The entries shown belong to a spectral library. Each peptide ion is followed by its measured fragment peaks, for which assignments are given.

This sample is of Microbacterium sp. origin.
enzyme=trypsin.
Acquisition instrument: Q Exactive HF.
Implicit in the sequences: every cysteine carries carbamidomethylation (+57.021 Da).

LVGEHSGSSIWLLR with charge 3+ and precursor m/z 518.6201
110.072 -> I=79 = imm H
120.081 -> I=27
130.065 -> I=10
132.081 -> I=6
136.076 -> I=28
159.091 -> I=50 = imm W
170.060 -> I=11
175.119 -> I=64 = y1
185.165 -> I=100 = a2
187.087 -> I=6
213.159 -> I=7 = b2
225.100 -> I=6 = int. HS
271.177 -> I=9 = y2-NH3
288.202 -> I=12 = y2
306.120 -> I=8 = int. GEH-H2O
324.132 -> I=12 = int. GEH
401.287 -> I=53 = y3
587.367 -> I=74 = y4
767.367 -> I=6 = b8
836.390 -> I=19 = b9-H2O
854.399 -> I=11 = b9
931.542 -> I=28 = y8
1018.562 -> I=51 = y9
1019.578 -> I=11
ID confidence: 0.99

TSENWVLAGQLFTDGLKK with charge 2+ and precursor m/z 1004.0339
173.128 -> I=11
205.600 -> I=8
275.207 -> I=9 = y2
301.131 -> I=10 = int. NW
432.174 -> I=14 = b4
445.314 -> I=13 = y4
590.261 -> I=11
601.226 -> I=14 = b5-NH3
618.251 -> I=14 = b5
661.380 -> I=10 = y6
672.299 -> I=10
700.286 -> I=13 = b6-NH3
717.312 -> I=13 = b6
808.446 -> I=9 = y7
812.392 -> I=10 = b7-H2O
885.456 -> I=9
1106.617 -> I=81 = y10
1177.655 -> I=64 = y11
1290.744 -> I=100 = y12
1389.806 -> I=58 = y13
ID confidence: 0.99

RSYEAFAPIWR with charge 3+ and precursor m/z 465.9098
103.054 -> I=4
110.072 -> I=4
120.081 -> I=100 = imm F
129.102 -> I=13
136.076 -> I=21 = imm Y
147.112 -> I=7
159.091 -> I=4 = imm W
175.119 -> I=18 = y1
183.148 -> I=15
213.141 -> I=4
302.486 -> I=6
304.059 -> I=4
344.170 -> I=4 = y2-NH3
357.252 -> I=7
361.200 -> I=5 = y2
474.282 -> I=16 = y3
536.242 -> I=7 = b4
571.335 -> I=36 = y4
579.284 -> I=4 = a5
583.347 -> I=8
603.276 -> I=6
607.284 -> I=20 = b5
726.357 -> I=6 = a6
754.350 -> I=6 = b6
ID confidence: 0.99

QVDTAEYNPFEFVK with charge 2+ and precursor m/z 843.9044
120.081 -> I=25 = imm F
129.102 -> I=13 = y1-H2O
130.087 -> I=7 = y1-NH3
138.092 -> I=7
147.113 -> I=30 = y1
155.118 -> I=8
173.092 -> I=10 = int. TA
182.129 -> I=38
183.113 -> I=83
189.087 -> I=23 = int. DT-CO
199.072 -> I=7 = int. DT-H2O
200.139 -> I=100 = a2
210.124 -> I=12 = b2-H2O
211.108 -> I=24 = b2-NH3
217.081 -> I=9 = int. DT
228.134 -> I=13 = b2
246.181 -> I=10 = y2
325.151 -> I=30 = b3-H2O
326.136 -> I=9 = b3-NH3
374.171 -> I=23 = int. PFE
393.248 -> I=28 = y3
409.173 -> I=29
426.199 -> I=10 = b4-H2O
427.184 -> I=26 = b4-NH3
480.209 -> I=12
521.244 -> I=10
522.295 -> I=9 = y4
627.266 -> I=10 = b6-NH3
766.414 -> I=36 = y6
880.454 -> I=10 = y7
881.463 -> I=12
1043.524 -> I=21 = y8
1044.523 -> I=32
1173.561 -> I=35
1243.594 -> I=10 = y10
1244.610 -> I=12
1335.876 -> I=8
1345.653 -> I=22
1424.640 -> I=9
1460.669 -> I=62
ID confidence: 0.99